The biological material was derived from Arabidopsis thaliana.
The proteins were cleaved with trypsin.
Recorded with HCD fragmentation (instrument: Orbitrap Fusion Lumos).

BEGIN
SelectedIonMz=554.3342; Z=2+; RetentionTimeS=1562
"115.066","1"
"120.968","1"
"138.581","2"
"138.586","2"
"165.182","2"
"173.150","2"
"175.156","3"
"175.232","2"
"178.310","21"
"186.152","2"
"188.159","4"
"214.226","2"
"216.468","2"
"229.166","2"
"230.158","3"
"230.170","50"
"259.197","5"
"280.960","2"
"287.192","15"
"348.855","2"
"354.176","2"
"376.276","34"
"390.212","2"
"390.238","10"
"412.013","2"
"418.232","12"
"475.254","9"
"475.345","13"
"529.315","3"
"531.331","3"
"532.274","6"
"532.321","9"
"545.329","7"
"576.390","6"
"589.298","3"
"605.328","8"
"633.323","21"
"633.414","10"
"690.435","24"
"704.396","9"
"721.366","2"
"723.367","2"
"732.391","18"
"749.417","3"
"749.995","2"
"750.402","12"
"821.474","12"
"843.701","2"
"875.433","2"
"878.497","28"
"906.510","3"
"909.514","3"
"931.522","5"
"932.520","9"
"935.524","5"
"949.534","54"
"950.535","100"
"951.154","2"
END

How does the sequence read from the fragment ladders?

For precursor m/z 554.3342 and charge 2+: neutral mass 1106.654 Da.

From the C-terminus, the y series, with water plus one proton (19.018) as its origin:
y1 376.276: +357.258 = K(+229.16)
y2 475.345: +99.069 = V
y3 576.390: +101.045 = T
y4 633.414: +57.024 = G
y5 690.435: +57.021 = G
y6 821.474: +131.039 = M
Step from the final y ion to the whole peptide (MH+): 286.19 = G with the terminal +229.16

Starting from a proton (1.007), the b series reads from the N-terminus:
b1 287.192: +286.185 = G with the terminal +229.16
b2 418.232: +131.040 = M
b3 475.254: +57.022 = G
b4 532.274: +57.020 = G
b5 633.323: +101.049 = T
b6 732.391: +99.068 = V
Taking water and the last b ion from MH+ leaves 357.26 = K(+229.16)

This spectrum was matched to (+229.16)-GMGGTVK(+229.16), which has a computed mass of 1106.652 Da.

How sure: high
Peaks accounted for:
  376.276 y1
  475.345 y2
  576.390 y3
  633.414 y4
  690.435 y5
  821.474 y6
  287.192 b1
  418.232 b2
  475.254 b3
  532.274 b4
  633.323 b5
  732.391 b6
  259.197 a1
  390.238 a2
  605.328 a5
  704.396 a6
  545.329 parent-H2O^2+
  230.170 whole tag